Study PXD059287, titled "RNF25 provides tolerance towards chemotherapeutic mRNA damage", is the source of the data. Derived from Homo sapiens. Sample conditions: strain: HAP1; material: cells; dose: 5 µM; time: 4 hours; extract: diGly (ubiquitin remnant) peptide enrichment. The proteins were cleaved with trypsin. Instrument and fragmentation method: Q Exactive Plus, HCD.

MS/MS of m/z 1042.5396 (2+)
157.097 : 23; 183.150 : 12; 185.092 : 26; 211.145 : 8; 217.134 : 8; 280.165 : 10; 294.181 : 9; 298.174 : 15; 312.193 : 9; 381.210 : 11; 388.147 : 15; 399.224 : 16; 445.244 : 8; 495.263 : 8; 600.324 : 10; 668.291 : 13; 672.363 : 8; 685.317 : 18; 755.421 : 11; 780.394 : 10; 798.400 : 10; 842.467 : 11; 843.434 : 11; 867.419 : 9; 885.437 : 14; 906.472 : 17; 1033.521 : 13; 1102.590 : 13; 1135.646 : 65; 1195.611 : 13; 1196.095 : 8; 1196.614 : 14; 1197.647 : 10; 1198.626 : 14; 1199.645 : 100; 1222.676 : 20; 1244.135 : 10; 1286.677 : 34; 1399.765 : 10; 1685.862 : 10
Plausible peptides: {"SPITGNDLSPPVSFNLM[+15.9949]FK[+4.0251]": "99%"}
Mods: oxidation on M17 and a SILAC label on K19
Formula: C94H142[2H]4N22O29S
Monoisotopic mass: 2083.0598 Da
Backbone bonds with an ion: 10 of 18
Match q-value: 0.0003
Protein match: Glycine--tRNA ligase (GARS1, P41250)
Location: 265-283
Organism: Homo sapiens
Measured neutral mass: 2083.065 Da
Identified fragments:
445.244  y3
672.363  y5
906.472  y7
1102.590  y9
1199.645  y10
600.324  y10 2+
1286.677  y11
1399.765  y12
1685.862  y15
843.434  y15 2+
185.092  b2
298.174  b3
399.224  b4
685.317  b7
798.400  b8
885.437  b9
842.467  y7-CH4SO
1135.646  y10-CH4SO
1222.676  y11-CH4SO
280.165  b3-H2O
381.210  b4-H2O
668.291  b7-NH3
780.394  b8-H2O
867.419  b9-H2O
157.097  a2
1033.521  prec-H2O 2+
183.150  internal PI-CO
211.145  internal PI
294.181  internal PPV
312.193  internal PIT
388.147  internal TGND